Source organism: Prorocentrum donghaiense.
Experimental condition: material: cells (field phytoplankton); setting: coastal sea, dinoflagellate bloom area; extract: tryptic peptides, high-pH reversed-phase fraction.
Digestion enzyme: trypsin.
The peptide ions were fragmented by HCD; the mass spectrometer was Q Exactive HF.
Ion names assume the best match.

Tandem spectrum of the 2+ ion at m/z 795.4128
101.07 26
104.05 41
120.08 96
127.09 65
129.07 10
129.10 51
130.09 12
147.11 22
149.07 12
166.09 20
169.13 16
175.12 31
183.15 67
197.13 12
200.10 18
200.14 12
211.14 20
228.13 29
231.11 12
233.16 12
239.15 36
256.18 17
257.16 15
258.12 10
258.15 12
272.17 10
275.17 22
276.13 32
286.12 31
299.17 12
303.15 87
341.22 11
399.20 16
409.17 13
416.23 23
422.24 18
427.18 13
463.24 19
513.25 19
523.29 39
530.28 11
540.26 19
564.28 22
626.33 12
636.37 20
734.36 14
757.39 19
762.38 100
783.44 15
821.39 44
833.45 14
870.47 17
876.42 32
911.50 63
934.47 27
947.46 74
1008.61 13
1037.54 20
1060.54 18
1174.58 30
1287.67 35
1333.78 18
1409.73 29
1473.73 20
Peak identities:
y1 147.11
y2 275.17
y4 463.24
y5 564.28
y7 762.38
y8 876.42
y9 947.46
y10 1060.54
y11 1174.58
y12 1287.67
b2 303.15
b3 416.23
b4 530.28
y1-H2O 129.10
y1-NH3 130.09
y2-H2O 257.16
y2-NH3 258.15
b2-NH3 286.12
b3-NH3 399.20
b4-NH3 513.25
b5-NH3 626.33
internal NIA 299.17
internal LNI 341.22
imm Q 101.07
imm M 104.05
Peptide matches:
1. MK(carb)LNIANPTTGMQK	85%
Modified residues: carbamylation on K2 | Error: +2.8 ppm | Intensity explained: 44% | Bond coverage: 10 of 13 | Neutral mass: 1588.811 Da | Residues whose order the peaks leave open: M1-K2, P8-T9, G11-M12